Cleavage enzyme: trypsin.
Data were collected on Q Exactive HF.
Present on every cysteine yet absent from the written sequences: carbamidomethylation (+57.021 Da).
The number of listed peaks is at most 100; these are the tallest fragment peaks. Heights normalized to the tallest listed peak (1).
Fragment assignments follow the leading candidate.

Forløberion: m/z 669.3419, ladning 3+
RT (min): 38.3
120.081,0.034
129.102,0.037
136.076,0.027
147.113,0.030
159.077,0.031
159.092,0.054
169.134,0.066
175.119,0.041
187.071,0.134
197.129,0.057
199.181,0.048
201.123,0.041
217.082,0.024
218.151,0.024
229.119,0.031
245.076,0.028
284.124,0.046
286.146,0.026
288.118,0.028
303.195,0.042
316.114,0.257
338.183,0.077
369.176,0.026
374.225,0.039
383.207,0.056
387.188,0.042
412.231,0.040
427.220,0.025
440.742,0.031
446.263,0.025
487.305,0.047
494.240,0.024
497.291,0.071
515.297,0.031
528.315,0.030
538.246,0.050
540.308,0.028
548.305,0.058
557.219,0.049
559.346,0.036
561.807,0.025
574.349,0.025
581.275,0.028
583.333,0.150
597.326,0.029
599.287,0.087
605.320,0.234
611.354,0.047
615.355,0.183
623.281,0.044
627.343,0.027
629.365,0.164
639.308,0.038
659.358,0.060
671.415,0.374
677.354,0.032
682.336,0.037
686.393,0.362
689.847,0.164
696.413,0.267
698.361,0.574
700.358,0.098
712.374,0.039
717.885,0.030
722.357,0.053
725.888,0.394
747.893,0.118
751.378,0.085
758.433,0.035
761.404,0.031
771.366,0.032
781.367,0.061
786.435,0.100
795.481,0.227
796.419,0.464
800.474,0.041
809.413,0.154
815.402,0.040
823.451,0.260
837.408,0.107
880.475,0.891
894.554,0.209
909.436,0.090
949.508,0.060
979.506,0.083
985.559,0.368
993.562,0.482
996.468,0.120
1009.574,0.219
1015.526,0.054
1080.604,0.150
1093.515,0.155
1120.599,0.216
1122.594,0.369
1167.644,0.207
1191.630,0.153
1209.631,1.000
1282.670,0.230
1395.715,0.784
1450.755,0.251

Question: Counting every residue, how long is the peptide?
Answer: It contains 19 residues.

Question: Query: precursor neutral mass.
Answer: From (m/z − 1.00728) × 3 we get 2005.004 Da.

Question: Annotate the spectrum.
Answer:
  175.119 y1
  487.305 y5
  615.355 y6
  686.393 y7
  823.451 y8
  412.231 y8^2+
  880.475 y9
  440.742 y9^2+
  993.562 y10
  497.291 y10^2+
  1122.594 y11
  561.807 y11^2+
  1209.631 y12
  605.320 y12^2+
  1395.715 y13
  698.361 y13^2+
  747.893 y14^2+
  796.419 y15^2+
  187.071 b2
  316.114 b3
  286.146 y3-NH3
  1191.630 y12-H2O
  689.847 y13-NH3^2+
  159.077 a2
  288.118 a3
  169.134 internal VP-CO
  197.129 internal VP
  201.123 internal EV-CO
  217.082 internal SE
  229.119 internal EV
  245.076 internal DE
  383.207 internal PVW
  387.188 internal SELG
  599.287 internal PVWSE
  159.092 immonium W

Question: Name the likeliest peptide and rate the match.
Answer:
1. ADEVPVWSELGHAQLAAGR: 99%